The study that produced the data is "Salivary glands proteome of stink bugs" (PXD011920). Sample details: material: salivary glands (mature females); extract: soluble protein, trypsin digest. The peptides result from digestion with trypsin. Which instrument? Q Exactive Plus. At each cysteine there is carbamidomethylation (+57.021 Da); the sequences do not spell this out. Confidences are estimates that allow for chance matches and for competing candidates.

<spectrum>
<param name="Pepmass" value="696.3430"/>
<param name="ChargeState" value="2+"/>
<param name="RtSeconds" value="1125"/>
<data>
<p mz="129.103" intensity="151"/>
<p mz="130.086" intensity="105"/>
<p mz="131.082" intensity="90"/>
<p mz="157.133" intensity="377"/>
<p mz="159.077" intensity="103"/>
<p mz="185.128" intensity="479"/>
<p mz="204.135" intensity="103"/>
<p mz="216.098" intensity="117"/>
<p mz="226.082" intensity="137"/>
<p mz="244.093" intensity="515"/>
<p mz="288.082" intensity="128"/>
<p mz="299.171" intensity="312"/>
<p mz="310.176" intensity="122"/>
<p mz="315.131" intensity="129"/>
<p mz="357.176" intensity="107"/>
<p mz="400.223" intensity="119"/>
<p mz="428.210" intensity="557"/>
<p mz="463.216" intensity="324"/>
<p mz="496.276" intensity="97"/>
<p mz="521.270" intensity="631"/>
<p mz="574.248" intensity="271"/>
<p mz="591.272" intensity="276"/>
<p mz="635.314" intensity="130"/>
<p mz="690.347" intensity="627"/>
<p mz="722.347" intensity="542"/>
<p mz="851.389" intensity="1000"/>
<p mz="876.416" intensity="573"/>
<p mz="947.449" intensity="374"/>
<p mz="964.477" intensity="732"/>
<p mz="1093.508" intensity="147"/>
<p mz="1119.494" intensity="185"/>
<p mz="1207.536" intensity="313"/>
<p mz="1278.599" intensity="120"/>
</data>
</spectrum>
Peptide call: IANEIESNPNYK - confident, 99%
Explained intensity: 68%; Backbone bonds with an ion: 9 of 11; Order taken from the database: P9-N10, Y11-K12
Annotation:
* 129.103 = y1-H2O
* 130.086 = y1-NH3
* 157.133 = a2
* 185.128 = b2
* 216.098 = internal NE-CO
* 226.082 = internal NE-H2O
* 244.093 = internal NE
* 299.171 = b3
* 310.176 = y2
* 315.131 = internal ANE
* 357.176 = internal NEI
* 428.210 = b4
* 521.270 = y4
* 635.314 = y5
* 722.347 = y6
* 851.389 = y7
* 947.449 = y8-NH3
* 964.477 = y8
* 1093.508 = y9
* 1278.599 = y11